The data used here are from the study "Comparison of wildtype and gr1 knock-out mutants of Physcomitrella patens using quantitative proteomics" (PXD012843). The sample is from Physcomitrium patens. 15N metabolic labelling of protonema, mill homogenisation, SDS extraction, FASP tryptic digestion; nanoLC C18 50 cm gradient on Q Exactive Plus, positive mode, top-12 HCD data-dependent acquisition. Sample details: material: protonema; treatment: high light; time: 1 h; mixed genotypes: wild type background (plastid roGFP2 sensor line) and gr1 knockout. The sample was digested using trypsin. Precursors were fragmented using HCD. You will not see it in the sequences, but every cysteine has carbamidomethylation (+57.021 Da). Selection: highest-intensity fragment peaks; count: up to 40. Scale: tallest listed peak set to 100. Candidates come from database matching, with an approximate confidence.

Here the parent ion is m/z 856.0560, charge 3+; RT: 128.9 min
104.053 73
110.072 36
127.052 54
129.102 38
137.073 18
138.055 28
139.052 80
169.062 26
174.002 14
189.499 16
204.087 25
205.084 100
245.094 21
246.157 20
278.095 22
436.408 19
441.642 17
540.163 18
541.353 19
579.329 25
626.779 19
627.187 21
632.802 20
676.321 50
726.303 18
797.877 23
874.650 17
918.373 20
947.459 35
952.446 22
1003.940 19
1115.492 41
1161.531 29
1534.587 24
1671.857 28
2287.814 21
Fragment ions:
M immonium	104.053
H immonium	110.072
b2	245.094
y4	579.329
y9²⁺	626.779
y10²⁺	676.321
y12²⁺	797.877
y15²⁺	947.459
y7	952.446
y8	1115.492
y19²⁺	1161.531
Suggested sequence: [Acetyl]-AMGNQELADKDVHYEEDYIQR
Reliability: 90%
Elemental formula: C109H164N30O40S | Calculated monoisotopic mass: 2565.1442 Da | Error: +0.8 ppm | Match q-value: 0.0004 | Protein: Serine aminopeptidase S33 domain-containing protein (LOC112288992, A9SHR3) | Protein positions: 2-22 | Residues whose order the peaks leave open: A1-M2, G3-E6, L7-D9, K10-D11, E15-D17, Y18-R21